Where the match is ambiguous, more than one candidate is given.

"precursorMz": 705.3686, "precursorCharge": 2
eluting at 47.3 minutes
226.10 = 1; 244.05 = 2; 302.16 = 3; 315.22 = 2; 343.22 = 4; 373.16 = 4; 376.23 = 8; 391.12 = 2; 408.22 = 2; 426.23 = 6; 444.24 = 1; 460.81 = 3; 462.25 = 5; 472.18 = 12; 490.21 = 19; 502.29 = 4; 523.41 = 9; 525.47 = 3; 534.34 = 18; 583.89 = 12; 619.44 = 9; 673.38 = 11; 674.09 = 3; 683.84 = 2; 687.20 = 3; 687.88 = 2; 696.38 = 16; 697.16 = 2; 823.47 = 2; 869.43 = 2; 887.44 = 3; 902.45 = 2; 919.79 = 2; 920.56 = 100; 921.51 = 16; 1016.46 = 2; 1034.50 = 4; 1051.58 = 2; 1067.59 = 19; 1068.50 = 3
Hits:
1) ATAVM(ox)PDGQFK(tmt) - 0.99
Modifications: oxidation on M5 and a TMT 6/10/11-plex tag on K11
Formula: C59[13C]4H101N14[15N]O19S
Calculated monoisotopic mass: 1408.7223 Da
Explained intensity: 83%
Bonds covered: 6 of 10
Protein: Peroxiredoxin-1 (PRDX1, Q06830)
Location: 17-27
Protein's organism: Homo sapiens
Precursor neutral mass: 1408.723 Da
Identified fragments:
315.22 → a4
343.22 → b4
376.23 → y1
460.81 → y6^2+
462.25 → a5
472.18 → b5-H2O
490.21 → b5
523.41 → y2
525.47 → y7-H2O^2+
534.34 → y7^2+
583.89 → y8^2+
619.44 → y9^2+
696.38 → precursor-H2O^2+
869.43 → b9-H2O
887.44 → b9
920.56 → y6
921.51 → y6 M+1
1016.46 → b10-H2O
1034.50 → b10
1067.59 → y7
1068.50 → y7 M+1

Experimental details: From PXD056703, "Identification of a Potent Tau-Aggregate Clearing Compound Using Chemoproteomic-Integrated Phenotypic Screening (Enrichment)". The origin of the sample is Homo sapiens. Chemoproteomic target identification for a tau-aggregate clearing compound: SH-SY5Y cells were treated with photoaffinity/alkyne probe compounds with or without excess competitor compound, and probe-labelled proteins were enriched and quantified by TMT multiplexing. The study aims to find the protein targets (e.g. ER thioredoxin-domain proteins) that mediate tau aggregate clearance. Sample details: strain: SH-SY5Y; material: cell lysate; extract: streptavidin enrichment of probe-labelled proteins. Enzyme: trypsin. Which instrument and fragmentation? Orbitrap Fusion Lumos and CID. The fragment scans are low resolution (about ±0.5 m/z).